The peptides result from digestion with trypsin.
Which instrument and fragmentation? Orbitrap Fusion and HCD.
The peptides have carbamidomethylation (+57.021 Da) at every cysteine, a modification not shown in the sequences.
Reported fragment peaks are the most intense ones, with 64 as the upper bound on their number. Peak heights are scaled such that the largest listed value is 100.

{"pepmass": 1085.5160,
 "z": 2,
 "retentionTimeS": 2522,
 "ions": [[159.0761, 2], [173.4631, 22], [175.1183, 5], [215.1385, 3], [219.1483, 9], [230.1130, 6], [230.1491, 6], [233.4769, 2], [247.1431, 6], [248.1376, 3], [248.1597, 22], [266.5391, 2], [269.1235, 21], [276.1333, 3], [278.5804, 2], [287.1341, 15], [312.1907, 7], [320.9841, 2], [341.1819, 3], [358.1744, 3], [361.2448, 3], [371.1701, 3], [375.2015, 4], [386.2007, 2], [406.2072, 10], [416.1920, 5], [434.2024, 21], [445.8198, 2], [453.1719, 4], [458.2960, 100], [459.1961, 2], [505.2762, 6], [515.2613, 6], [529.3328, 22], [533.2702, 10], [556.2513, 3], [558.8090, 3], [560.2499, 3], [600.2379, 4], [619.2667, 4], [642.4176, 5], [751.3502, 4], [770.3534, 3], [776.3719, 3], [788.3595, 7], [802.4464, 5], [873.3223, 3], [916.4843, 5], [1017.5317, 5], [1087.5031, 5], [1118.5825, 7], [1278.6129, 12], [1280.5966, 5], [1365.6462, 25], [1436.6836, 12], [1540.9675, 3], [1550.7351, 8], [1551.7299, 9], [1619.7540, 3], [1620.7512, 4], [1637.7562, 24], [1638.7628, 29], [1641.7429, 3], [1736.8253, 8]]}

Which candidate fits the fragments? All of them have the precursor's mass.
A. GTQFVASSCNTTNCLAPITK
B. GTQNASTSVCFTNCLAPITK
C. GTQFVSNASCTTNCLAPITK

GTQFVSNASCTTNCLAPITK, option C.

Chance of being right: 99%
Fragment matches: 248.1597: y2, 361.2448: y3, 458.2960: y4, 529.3328: y5, 642.4176: y6, 802.4464: y7, 916.4843: y8, 1017.5317: y9, 1118.5825: y10, 1278.6129: y11, 1365.6462: y12, 1436.6836: y13, 1550.7351: y14, 1637.7562: y15, 1736.8253: y16, 159.0761: b2, 287.1341: b3, 434.2024: b4, 533.2702: b5, 230.1491: y2-H2O, 1619.7540: y15-H2O, 269.1235: b3-H2O, 416.1920: b4-H2O, 515.2613: b5-H2O, 788.3595: b8-NH3, 406.2072: a4, 505.2762: a5, 215.1385: int. IT, 219.1483: int. FV-CO, 230.1130: int. TQ, 247.1431: int. FV, 248.1376: int. QF-CO, 276.1333: int. QF, 312.1907: int. PIT, 375.2015: int. QFV, 1551.7299: y14 13C, 1620.7512: y15-H2O 13C, 1638.7628: y15 13C